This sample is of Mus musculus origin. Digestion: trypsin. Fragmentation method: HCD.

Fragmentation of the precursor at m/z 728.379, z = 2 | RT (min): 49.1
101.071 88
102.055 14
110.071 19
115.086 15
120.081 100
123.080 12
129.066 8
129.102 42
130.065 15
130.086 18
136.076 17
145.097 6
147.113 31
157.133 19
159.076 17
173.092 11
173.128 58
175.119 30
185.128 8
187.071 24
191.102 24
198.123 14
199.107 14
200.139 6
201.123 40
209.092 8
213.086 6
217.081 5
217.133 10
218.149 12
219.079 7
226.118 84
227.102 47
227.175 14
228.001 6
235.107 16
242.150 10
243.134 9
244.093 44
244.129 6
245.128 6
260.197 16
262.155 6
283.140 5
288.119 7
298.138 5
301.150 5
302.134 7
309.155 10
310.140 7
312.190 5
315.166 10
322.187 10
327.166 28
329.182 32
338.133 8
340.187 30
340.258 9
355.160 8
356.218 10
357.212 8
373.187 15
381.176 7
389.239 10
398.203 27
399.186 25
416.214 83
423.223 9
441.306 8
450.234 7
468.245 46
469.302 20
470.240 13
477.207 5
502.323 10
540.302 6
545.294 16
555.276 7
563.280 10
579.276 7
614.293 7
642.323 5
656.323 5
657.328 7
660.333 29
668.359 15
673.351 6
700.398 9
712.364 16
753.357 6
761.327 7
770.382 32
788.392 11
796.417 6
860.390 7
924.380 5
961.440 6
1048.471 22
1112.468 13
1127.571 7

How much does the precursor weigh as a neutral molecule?
M = (m/z − 1.00728) × 2 = 1454.743 Da.

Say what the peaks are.
- 191.102: y2 +TA
- 416.214: y4 +PQ
- 563.280: y5 +F
- 660.333: y6 +P
- 788.392: y7 +Q
- 1127.571: y10 +PEI
- 201.123: b2 +SL
- 329.182: b3 +Q
- 555.276: b5 +PE
- 668.359: b6 +I
- 796.417: b7 +Q
- 173.092: y2-H2O
- 301.150: y3-H2O
- 302.134: y3-NH3
- 398.203: y4-H2O
- 399.186: y4-NH3
- 642.323: y6-H2O
- 770.382: y7-H2O
- 173.128: a2
- 309.155: PQT-H2O internal
- 327.166: PQT internal
- 340.187: PEI internal
- 355.160: QPE internal
- 373.187: QPF internal
- 468.245: LQPE internal
- 470.240: QPFP internal
- 712.364: PEIQPF internal
- 101.071: imm Q
- 102.055: imm E
- 120.081: imm F

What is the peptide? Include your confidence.
SLQPEIQPFPQTA
Certainty: firm

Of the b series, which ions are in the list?
b2, b3, b5, b6 and b7.

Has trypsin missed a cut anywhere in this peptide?
Count: 0.

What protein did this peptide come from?
Histidine-rich glycoprotein (Hrg, Q9ESB3), residues 488 to 500.